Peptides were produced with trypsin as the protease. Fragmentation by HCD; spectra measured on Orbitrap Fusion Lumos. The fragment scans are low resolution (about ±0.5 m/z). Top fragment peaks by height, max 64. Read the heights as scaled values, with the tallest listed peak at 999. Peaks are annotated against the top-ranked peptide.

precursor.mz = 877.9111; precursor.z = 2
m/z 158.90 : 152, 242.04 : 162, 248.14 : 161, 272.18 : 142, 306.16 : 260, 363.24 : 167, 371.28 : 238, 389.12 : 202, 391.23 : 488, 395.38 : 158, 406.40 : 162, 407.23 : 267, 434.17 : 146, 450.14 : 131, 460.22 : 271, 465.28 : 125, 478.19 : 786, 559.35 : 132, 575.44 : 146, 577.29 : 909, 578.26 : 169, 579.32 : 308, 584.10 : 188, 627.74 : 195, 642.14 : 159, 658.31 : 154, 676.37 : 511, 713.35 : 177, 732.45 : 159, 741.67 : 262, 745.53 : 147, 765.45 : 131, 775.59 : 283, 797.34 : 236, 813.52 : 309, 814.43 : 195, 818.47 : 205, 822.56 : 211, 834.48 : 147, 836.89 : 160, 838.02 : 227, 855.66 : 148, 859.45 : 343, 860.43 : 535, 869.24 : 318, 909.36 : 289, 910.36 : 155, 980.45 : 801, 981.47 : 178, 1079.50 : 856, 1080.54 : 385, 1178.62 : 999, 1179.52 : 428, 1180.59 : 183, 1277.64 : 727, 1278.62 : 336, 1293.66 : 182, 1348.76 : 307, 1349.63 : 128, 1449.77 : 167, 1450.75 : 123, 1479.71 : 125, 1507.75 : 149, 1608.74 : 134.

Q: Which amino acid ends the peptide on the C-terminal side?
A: R, that is, arginine.

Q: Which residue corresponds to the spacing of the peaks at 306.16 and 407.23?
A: That is a gap of 101.07, so it matches threonine (T) (residue mass 101.05).

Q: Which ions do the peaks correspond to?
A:
* 363.24 = y3
* 579.32 = y5
* 765.45 = y7
* 909.36 = y9
* 980.45 = y10
* 1079.50 = y11
* 1178.62 = y12
* 1277.64 = y13
* 1348.76 = y14
* 1449.77 = y15
* 306.16 = b3
* 407.23 = b4
* 478.19 = b5
* 577.29 = b6
* 676.37 = b7
* 775.59 = b8
* 389.12 = b4-H2O
* 460.22 = b5-H2O
* 559.35 = b6-H2O
* 658.31 = b7-H2O
* 818.47 = a9
* 822.56 = y17 2+ or y8
* 869.24 = parent-H2O 2+
* 578.26 = b6 isotope
* 910.36 = y9 isotope
* 981.47 = y10 isotope
* 1080.54 = y11 isotope
* 1179.52 = y12 isotope
* 1278.62 = y13 isotope
* 1349.63 = y14 isotope
* 1450.75 = y15 isotope

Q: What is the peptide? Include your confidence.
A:
1) [Gln->pyro-Glu]-QGHTAVVVASGADSEMGR	99%

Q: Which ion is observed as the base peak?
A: m/z: 1178.62 | Ion: y12 | Description: the last 12 residues (VVASGADSEMGR), charge 1+

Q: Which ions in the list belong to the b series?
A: b3, b4, b5, b6, b7 and b8.

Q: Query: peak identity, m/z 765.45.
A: Assignment for m/z 765.45: y7, i.e. the last 7 residues (ADSEMGR), charge 1+.

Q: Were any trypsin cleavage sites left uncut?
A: Count: 0.